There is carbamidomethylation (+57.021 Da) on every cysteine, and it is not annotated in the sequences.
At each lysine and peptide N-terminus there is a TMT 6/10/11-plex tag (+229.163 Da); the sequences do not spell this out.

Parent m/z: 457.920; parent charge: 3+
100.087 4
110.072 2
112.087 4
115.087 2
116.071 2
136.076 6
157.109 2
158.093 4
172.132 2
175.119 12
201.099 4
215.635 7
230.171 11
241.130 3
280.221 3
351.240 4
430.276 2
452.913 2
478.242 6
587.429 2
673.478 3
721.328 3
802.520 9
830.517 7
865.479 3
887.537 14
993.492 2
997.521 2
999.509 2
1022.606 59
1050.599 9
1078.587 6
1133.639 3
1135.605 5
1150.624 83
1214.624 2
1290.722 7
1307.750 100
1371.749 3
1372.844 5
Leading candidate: KNEGYM(+15.99)R 0.99
Mods: oxidation on M6; Formula: C53[13C]8H100N14[15N]2O17S; Calculated mass: 1370.7382 Da; Backbone bonds with an ion: 6 of 6; Residues the ladder does not order: none
Fragment ions:
* 1022.606 = a5
* 887.537 = b4
* 175.119 = y1
* 230.171 = tag ion
* 802.520 = a3
* 1050.599 = b5
* 830.517 = b3
* 136.076 = Y immonium
* 478.242 = y4-CH4SO
* 112.087 = R-NH3 immonium
* 158.093 = y1-NH3
* 351.240 = b2++
* 673.478 = a2
* 1371.749 = parent
* 721.328 = y6-CH4SO
* 1133.639 = b6-CH4SO
* 587.429 = b1
* 157.109 = y1-H2O

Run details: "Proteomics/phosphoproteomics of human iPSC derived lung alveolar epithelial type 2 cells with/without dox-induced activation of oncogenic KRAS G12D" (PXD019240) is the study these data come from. The specimen is from Homo sapiens. Sample conditions: strain: iPSC line with NKX2-1 GFP and SFTPC tdTomato reporters; material: iPSC-derived alveolar epithelial type 2 cells; genotype: doxycycline-inducible KRAS G12D in AAVS1; extract: whole proteome; tmt mix: doxycycline vs vehicle. The protease here was trypsin. The peptides were measured on Q Exactive HF-X. Fragments with a clear isotope pattern were recalculated as singly charged ions.